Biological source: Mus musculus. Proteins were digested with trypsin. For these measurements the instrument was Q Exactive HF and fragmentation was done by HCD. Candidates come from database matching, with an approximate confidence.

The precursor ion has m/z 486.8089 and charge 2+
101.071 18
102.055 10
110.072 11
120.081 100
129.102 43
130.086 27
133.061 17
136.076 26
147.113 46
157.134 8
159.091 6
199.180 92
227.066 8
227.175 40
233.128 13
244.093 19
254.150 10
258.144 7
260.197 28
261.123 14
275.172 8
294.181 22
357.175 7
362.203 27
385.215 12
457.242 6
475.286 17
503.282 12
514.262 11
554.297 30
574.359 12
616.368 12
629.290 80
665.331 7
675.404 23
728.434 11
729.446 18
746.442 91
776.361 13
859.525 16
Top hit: LLATVLSQK (very high)
Calculated monoisotopic mass: 971.6015 Da; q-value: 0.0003; Taxon: Mus musculus; Residues the ladder does not order: none
Fragment ions:
m/z 101.07: immonium Q
m/z 129.10: y1-18
m/z 130.09: y1-17
m/z 147.11: y1
m/z 199.18: a2
m/z 227.18: b2
m/z 258.14: y2-17
m/z 275.17: y2
m/z 362.20: y3
m/z 475.29: y4
m/z 574.36: y5
m/z 675.40: y6
m/z 728.43: y7-18
m/z 746.44: y7
m/z 859.53: y8
Probable co-eluting peptide: REVEDFQPYFK [z=3] - y2 294.18, y3 457.24, b4 514.26, y4 554.30, b5 629.29, b6 776.36